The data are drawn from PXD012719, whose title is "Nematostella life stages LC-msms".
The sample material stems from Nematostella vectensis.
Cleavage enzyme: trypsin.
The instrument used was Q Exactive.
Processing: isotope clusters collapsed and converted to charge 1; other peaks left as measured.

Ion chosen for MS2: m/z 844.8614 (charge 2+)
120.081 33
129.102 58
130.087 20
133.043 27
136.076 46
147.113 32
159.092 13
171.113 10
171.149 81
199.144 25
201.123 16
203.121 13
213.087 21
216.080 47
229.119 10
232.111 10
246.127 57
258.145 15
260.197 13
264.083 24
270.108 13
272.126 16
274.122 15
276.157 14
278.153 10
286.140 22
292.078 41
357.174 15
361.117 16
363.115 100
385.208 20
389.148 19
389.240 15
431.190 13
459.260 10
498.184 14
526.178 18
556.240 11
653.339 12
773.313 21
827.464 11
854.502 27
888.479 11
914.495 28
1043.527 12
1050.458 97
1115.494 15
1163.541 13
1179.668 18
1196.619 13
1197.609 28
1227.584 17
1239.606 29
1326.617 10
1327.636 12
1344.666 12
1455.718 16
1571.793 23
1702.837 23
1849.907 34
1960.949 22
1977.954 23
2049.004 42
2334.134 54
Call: C[Carbamidomethyl]MAYIPSFYYDMK (0.99)
PTMs: carbamidomethylation on C1 | Molecular formula: C78H109N15O21S3 | Calculated mass: 1687.7085 Da | Precursor error: -0.1 ppm | Species: Nematostella vectensis | Neutral mass: 1687.708 Da
Fragment ions: [(147.11, "y1+"), (278.15, "y2+"), (556.24, "y4+"), (1050.46, "y8+"), (1163.54, "y9+"), (292.08, "b2+"), (363.12, "b3+"), (526.18, "b4+"), (129.10, "y1-H2O+"), (130.09, "y1-NH3+"), (133.04, "a1+"), (264.08, "a2+"), (498.18, "a4+"), (773.31, "internal-PSFYYD"), (120.08, "imm(F)"), (136.08, "imm(Y)")]